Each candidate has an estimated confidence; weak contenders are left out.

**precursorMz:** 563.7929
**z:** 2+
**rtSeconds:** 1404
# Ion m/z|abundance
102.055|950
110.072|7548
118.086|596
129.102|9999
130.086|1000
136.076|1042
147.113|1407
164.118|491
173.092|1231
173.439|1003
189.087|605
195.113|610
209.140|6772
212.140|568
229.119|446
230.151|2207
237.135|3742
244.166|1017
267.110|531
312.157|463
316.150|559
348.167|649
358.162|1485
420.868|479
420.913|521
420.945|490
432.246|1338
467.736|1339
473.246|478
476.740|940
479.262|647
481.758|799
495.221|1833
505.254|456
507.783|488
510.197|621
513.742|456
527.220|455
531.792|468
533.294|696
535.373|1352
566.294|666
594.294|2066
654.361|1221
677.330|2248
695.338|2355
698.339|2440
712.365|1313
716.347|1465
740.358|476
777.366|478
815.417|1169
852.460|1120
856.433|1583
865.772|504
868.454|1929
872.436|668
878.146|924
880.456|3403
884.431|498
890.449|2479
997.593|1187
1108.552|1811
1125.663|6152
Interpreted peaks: 110.07 = Imm-H; 209.14 = a2; 237.14 = b2; 890.45 = y8; 695.34 = b6; 677.33 = b6-H2O; 594.29 = b5; 495.22 = b4; 358.16 = VEE internal; 467.74 = b8-H2O 2+; 432.25 = y4; 102.06 = Imm-E; 476.74 = b8 2+; 533.29 = y5; 872.44 = y8-H2O; 566.29 = a5; 118.09 = y1; 505.25 = b9 2+
Rank 1: HVEEVTKEGV (high)
Modifications: none | Calculated mass: 1125.5666 Da | Error: +4.1 ppm | Taxon: Homo sapiens | Precursor neutral mass: 1125.571 Da

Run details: Species sampled: Homo sapiens. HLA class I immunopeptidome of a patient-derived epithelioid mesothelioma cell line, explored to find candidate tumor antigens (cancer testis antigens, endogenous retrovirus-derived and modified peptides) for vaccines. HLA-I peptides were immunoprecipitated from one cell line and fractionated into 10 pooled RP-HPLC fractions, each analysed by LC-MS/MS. Which protease was used? None; the peptides were measured undigested. MS/MS acquired on Orbitrap Fusion.